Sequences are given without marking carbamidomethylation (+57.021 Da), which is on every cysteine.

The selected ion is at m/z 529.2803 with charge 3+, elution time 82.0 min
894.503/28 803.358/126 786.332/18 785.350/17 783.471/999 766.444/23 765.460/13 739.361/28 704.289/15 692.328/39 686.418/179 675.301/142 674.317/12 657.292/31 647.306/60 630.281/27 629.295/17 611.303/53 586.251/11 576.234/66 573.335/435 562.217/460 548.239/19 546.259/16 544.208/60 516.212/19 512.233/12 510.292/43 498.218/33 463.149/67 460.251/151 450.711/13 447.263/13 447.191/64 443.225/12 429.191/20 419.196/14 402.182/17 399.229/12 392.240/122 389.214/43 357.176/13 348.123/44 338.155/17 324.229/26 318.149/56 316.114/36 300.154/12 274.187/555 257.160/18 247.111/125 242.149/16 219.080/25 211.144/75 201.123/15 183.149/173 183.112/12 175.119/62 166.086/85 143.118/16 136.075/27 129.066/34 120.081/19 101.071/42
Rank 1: VM[Oxidation]AEDLQPLLADVR (prob. 99%)
Modified residues: oxidation on M2 | Theoretical neutral mass: 1584.8181 Da | Error: +0.6 ppm | Matched intensity: 90% | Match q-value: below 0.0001 | From protein: Protein TRIGALACTOSYLDIACYLGLYCEROL 2 (KIW84_055277, A0A9D4WXR6) | Location: 270-283 | Residues whose order the peaks leave open: V1-M2
Peak assignments:
101.071  imm. Q
175.119  y1
183.112  b2-64
183.149  int(PL-28)
211.144  int(PL)
219.080  int(M[Oxidation]A)
242.149  int(LQ)
247.111  b2
257.160  y2-17
274.187  y2
300.154  int(LAD)
316.114  int(AED)
318.149  b3
324.229  int(PLL)
348.123  int(M[Oxidation]AE)
357.176  int(DLQ)
389.214  y3
392.240  y7^2
419.196  a4
443.225  y4-17
447.191  b4
447.263  y8-18^2
460.251  y4
463.149  int(M[Oxidation]AED)
498.218  b5-64
510.292  int(PLLAD)
544.208  b5-18
562.217  b5
573.335  y5
611.303  b6-64
647.306  a6
657.292  b6-18
675.301  b6
686.418  y6
739.361  b7-64
765.460  y7-18
766.444  y7-17
783.471  y7
785.350  b7-18
786.332  b7-17
803.358  b7
894.503  y8-17

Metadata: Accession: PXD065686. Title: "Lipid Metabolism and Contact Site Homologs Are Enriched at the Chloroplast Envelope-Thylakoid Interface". Derived from Lathyrus oleraceus. Recorded for this sample: material: chloroplast membrane fraction; extract: sucrose gradient membrane fraction, in-gel tryptic digest. Protease: trypsin. Which instrument? Orbitrap Eclipse.